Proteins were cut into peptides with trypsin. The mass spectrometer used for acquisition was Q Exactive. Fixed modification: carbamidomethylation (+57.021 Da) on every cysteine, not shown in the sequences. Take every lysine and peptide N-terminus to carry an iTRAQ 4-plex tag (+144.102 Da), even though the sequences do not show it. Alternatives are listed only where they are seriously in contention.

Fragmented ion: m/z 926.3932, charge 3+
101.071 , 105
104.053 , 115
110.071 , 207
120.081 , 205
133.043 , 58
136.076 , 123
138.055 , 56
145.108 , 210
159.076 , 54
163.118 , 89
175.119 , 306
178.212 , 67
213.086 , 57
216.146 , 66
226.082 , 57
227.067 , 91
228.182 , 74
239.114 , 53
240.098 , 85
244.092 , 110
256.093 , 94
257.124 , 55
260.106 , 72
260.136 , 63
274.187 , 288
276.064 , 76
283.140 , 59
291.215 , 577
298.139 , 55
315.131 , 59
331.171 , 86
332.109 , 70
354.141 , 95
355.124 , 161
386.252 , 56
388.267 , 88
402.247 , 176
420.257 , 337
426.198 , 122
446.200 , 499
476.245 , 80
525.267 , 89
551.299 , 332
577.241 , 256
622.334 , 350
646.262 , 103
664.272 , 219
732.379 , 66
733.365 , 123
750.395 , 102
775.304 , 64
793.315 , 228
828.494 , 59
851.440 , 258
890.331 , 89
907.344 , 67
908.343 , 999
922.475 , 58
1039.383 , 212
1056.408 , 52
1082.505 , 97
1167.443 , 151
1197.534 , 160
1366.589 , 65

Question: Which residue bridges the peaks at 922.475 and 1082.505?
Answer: It works out to 160.030, which fits cysteine (C) with carbamidomethylation (residue mass 160.031).

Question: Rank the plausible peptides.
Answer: N(+0.98)ADMSEDMQQDAVDCATQAMEK (very high)

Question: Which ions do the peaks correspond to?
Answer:
291.22	y(1)+
420.26	y(2)+
551.30	y(3)+
622.33	y(4)+
750.40	y(5)+
851.44	y(6)+
922.48	y(7)+
1082.51	y(8)+
1197.53	y(9)+
260.14	b(1)+
331.17	b(2)+
446.20	b(3)+
577.24	b(4)+
664.27	b(5)+
793.32	b(6)+
908.34	b(7)+
1039.38	b(8)+
1167.44	b(9)+
274.19	y(1)-NH3+
402.25	y(2)-H2O+
732.38	y(5)-H2O+
733.37	y(5)-NH3+
646.26	b(5)-H2O+
775.30	b(6)-H2O+
890.33	b(7)-H2O+
244.09	internal QD
257.12	internal QQ
260.11	internal MQ
276.06	internal DC
315.13	internal QDA
332.11	internal SED
101.07	imm Q
104.05	imm M
133.04	imm C(cam)
145.11	cleaved tag

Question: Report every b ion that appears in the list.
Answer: b1, b2, b3, b4, b5, b6, b7, b8 and b9.